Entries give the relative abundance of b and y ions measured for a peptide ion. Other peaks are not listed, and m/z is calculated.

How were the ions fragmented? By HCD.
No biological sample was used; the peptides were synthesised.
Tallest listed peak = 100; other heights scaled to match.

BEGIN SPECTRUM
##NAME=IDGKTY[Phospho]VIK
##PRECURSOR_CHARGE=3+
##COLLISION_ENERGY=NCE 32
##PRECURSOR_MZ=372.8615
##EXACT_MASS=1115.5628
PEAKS
[147.113] 100 y1
[229.118] 8 b2
[258.145] 4 b5^2+
[260.197] 30 y2
[359.265] 10 y3
[414.235] 4 b4
[416.222] 8 y6^2+
[444.733] 24 y7^2+
[502.247] 23 y8^2+
[602.295] 29 y4
[703.343] 75 y5
[758.312] 5 b6
[831.438] 7 y6
[857.380] 7 b7
[888.459] 5 y7
END SPECTRUM

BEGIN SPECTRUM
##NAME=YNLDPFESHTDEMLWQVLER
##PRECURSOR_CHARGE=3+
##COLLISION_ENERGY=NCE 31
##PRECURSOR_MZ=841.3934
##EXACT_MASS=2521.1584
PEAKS
[175.119] 11 y1
[278.114] 100 b2
[304.162] 7 y2
[391.198] 10 b3
[415.730] 2 y6^2+
[417.246] 11 y3
[506.225] 14 b4
[516.314] 15 y4
[644.373] 23 y5
[778.880] 6 y12^2+
[822.396] 7 y13^2+
[830.452] 30 y6
[879.388] 1 b7
[886.917] 5 y14^2+
[960.451] 5 y15^2+
[1008.978] 81 y16^2+
[1066.491] 15 y17^2+
[1123.033] 12 y18^2+
[1180.055] 3 y19^2+
[1203.619] 6 y9
[1318.646] 7 y10
[1419.694] 10 y11
[1556.753] 4 y12
[1643.785] 3 y13
END SPECTRUM

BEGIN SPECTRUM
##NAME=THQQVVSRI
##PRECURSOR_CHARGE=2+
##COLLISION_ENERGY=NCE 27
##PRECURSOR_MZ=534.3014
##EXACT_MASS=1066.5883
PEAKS
[239.114] 77 b2
[288.203] 2 y2
[367.172] 19 b3
[375.235] 8 y3
[415.248] 1 y7^2+
[468.754] 10 b8^2+
[474.303] 13 y4
[483.778] 32 y8^2+
[495.231] 8 b4
[573.372] 12 y5
[594.299] 5 b5
[693.368] 4 b6
[701.430] 34 y6
[780.400] 1 b7
[829.489] 100 y7
END SPECTRUM

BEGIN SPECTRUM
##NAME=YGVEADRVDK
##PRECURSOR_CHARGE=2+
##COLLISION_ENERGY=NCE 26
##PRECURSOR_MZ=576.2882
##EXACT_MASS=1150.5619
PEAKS
[147.113] 27 y1
[221.092] 53 b2
[262.140] 16 y2
[320.160] 30 b3
[361.208] 4 y3
[416.712] 15 y7^2+
[449.203] 19 b4
[466.246] 72 y8^2+
[494.757] 75 y9^2+
[503.235] 8 b9^2+
[517.309] 31 y4
[520.240] 4 b5
[632.336] 20 y5
[635.267] 13 b6
[703.373] 64 y6
[791.368] 6 b7
[832.416] 100 y7
[890.437] 15 b8
[931.484] 20 y8
[988.506] 36 y9
[1005.464] 43 b9
END SPECTRUM

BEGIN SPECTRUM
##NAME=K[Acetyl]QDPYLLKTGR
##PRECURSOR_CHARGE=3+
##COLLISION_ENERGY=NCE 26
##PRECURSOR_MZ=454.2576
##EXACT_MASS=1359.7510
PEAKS
[175.119] 3 y1
[232.140] 4 y2
[287.687] 11 y5^2+
[299.171] 19 b2
[333.188] 29 y3
[344.229] 3 y6^2+
[414.198] 21 b3
[425.761] 5 y7^2+
[461.283] 34 y4
[474.287] 100 y8^2+
[531.801] 71 y9^2+
[574.367] 40 y5
[595.830] 18 y10^2+
[674.314] 17 b5
[687.451] 15 y6
[787.398] 14 b6
[947.567] 4 y8
END SPECTRUM